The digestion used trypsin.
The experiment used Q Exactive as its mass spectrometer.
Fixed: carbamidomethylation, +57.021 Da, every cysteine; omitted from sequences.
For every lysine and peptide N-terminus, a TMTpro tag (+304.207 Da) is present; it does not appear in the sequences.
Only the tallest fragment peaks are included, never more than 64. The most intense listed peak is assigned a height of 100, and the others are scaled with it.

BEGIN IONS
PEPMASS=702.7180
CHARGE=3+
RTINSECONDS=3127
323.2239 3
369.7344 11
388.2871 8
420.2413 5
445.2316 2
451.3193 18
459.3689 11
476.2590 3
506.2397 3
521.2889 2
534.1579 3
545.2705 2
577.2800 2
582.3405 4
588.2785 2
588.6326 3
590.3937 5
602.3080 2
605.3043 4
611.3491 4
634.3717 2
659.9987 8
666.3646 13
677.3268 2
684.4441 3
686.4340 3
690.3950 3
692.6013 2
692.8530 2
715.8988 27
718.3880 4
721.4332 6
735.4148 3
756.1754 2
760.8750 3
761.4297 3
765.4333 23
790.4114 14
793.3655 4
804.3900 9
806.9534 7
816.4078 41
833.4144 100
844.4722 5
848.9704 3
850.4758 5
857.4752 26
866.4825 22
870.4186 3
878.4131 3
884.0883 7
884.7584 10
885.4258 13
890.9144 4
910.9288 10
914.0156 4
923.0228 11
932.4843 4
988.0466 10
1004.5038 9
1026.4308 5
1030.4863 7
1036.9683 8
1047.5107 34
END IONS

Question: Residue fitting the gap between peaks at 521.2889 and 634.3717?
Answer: The gap amounts to 113.0828; the matching residue is leucine or isoleucine (L/I) at residue mass 113.0841.

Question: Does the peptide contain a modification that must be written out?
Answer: No, none.

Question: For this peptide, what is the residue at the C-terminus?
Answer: N, that is, asparagine.

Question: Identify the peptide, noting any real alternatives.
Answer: DTLTSRPAQGVVTTLEN (prob. 99%)

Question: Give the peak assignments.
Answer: 715.8988 [b11²⁺], 857.4752 [b14-H2O²⁺], 765.4333 [b12²⁺], 866.4825 [b14²⁺], 666.3646 [b10²⁺], 923.0228 [b15²⁺], 806.9534 [b13-H2O²⁺], 420.2413 [b1], 914.0156 [b15-H2O²⁺], 735.4148 [b4], 521.2889 [b2], 445.2316 [int TTLE], 577.2800 [y5], 634.3717 [b3]

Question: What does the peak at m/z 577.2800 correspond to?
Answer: m/z: 577.2800 | Ion: y5 | Description: the last 5 residues (TTLEN), charge 1+

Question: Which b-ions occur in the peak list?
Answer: b1, b2, b3, b4, b10, b11, b12, b14 and b15.